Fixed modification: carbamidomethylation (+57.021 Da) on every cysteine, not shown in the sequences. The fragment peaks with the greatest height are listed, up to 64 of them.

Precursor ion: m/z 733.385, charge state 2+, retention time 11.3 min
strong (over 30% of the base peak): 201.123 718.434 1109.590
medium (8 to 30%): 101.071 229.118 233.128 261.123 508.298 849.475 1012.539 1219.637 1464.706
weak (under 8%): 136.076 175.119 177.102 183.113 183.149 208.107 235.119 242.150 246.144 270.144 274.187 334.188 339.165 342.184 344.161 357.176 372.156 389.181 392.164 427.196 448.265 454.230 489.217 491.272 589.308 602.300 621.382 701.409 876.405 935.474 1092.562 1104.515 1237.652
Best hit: DLQPYMPIPHVR, confident, 99%
PTMs: none
Elemental formula: C67H104N18O17S
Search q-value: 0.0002
Measured neutral mass: 1464.755 Da
Order not fixed by the main ion series: D1-L2, P9-H10
Peak assignments: {"1109.590": "y9", "718.434": "y6", "201.123": "a2", "849.475": "y7", "508.298": "y4", "261.123": "internal PY", "101.071": "immonium Q", "1012.539": "y8", "229.118": "b2", "233.128": "internal PY-CO", "491.272": "y4-NH3", "357.176": "b3", "392.164": "internal PYM", "1092.562": "y9-NH3", "175.119": "y1", "136.076": "immonium Y", "235.119": "internal PH", "701.409": "y6-NH3", "1237.652": "y10", "602.300": "internal PYMPI", "621.382": "y5", "389.181": "internal QPY", "454.230": "b4", "489.217": "internal PYMP", "242.150": "internal LQ", "274.187": "y2", "342.184": "internal MPI", "339.165": "b3-H2O", "334.188": "internal PHV"}

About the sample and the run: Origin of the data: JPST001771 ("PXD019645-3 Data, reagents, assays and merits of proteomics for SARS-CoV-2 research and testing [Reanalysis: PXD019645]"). Sample conditions: material: cells. The sample was digested using trypsin. The instrument used was Orbitrap Fusion Lumos.